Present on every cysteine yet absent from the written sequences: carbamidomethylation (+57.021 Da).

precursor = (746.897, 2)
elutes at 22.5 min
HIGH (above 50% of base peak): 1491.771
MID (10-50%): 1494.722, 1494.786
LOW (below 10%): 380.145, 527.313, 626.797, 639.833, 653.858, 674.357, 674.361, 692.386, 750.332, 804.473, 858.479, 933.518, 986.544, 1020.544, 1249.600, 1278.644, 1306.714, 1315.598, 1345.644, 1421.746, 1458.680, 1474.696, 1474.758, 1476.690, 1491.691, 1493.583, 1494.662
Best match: ADTGKSELYQRPK, probability 90%
Theoretical neutral mass: 1491.7682 Da
Cleavages seen: 6 of 12
Protein's organism: Chryseobacterium nematophagum
Specificity: one end was not made by the enzyme
Assigned peaks:
m/z 653.86: y11 2+
m/z 674.36: y5-NH3
m/z 804.47: y6
m/z 933.52: y7
m/z 1020.54: y8
m/z 1249.60: b11
m/z 1306.71: y11
m/z 1421.75: y12

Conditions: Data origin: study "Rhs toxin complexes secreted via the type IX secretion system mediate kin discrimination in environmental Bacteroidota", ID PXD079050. Taxon: Chryseobacterium nematophagum. Experimental condition: material: culture supernatant (secreted proteins); time: overnight culture; extract: TCA precipitation. The protein sample was treated with trypsin for digestion. The peptides were measured on timsTOF HT.